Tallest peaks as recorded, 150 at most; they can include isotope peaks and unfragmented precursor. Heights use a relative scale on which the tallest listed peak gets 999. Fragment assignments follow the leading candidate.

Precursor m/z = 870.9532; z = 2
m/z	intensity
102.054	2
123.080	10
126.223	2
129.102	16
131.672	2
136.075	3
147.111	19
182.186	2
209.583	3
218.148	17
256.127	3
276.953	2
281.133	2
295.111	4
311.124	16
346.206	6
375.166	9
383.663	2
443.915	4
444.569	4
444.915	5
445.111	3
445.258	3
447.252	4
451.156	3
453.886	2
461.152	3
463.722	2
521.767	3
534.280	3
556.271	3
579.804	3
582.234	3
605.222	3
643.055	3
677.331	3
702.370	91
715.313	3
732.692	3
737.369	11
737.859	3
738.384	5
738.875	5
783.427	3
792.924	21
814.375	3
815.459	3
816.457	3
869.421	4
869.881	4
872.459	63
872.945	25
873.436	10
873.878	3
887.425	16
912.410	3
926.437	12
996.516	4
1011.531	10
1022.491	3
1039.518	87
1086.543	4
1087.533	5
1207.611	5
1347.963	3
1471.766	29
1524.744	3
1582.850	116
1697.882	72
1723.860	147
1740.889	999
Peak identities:
- 129.102: y1-18
- 147.111: y1
- 218.148: y2
- 346.206: y4
- 447.252: y5
- 463.722: b9^2
- 534.280: y6
- 702.370: y8
- 815.459: y9
- 816.457: y9 13C
- 926.437: b9
- 1022.491: b10-17
- 1039.518: b10
- 1207.611: b12
- 1582.850: y17
- 1740.889: prec
Putative IDs:
1. (carb)-DGRGAAQNIIPASTGAAK: speculative, 35%

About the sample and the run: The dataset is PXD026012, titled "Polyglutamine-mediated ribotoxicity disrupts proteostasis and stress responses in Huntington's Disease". The study's record names Homo sapiens and Mus musculus. Recorded for this sample: method: HCD, Orbitrap MS/MS peak list (MaxQuant). Protein digestion was performed with trypsin. The peak lists were processed by MaxQuant, which moves fragments of known charge to their 1+ m/z.